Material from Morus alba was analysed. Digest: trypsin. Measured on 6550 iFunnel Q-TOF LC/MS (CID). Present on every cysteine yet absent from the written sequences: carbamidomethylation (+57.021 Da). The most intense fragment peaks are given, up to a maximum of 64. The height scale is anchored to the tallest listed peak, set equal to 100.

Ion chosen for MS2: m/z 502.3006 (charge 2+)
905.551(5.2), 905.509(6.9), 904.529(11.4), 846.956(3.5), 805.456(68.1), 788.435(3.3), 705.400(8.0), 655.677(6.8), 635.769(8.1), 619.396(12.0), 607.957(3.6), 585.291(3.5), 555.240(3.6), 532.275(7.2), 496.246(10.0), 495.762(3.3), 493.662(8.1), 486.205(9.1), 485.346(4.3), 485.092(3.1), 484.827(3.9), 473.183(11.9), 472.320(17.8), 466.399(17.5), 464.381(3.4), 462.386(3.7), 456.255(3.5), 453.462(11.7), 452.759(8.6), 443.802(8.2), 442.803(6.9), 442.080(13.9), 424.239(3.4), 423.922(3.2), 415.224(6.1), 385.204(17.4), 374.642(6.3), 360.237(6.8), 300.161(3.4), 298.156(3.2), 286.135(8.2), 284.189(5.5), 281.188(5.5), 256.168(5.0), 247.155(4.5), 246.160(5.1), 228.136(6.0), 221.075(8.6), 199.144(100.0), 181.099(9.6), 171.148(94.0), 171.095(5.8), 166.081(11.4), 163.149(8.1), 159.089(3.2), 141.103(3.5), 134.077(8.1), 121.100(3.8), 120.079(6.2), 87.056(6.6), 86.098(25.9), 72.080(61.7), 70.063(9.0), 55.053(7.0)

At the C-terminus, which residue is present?
R, arginine.

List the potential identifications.
VVGEFLLAR - 99%

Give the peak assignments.
246.160 (y2), 472.320 (y4), 619.396 (y5), 805.456 (y7), 904.529 (y8), 452.759 (y8^2), 199.144 (b2), 256.168 (b3), 385.204 (b4), 532.275 (b5), 788.435 (y7-NH3), 171.148 (a2), 72.080 (immonium V), 86.098 (immonium L/I), 120.079 (immonium F)

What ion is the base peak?
m/z 199.144 is assigned as b2, that is, the first 2 residues (VV), charge 1+.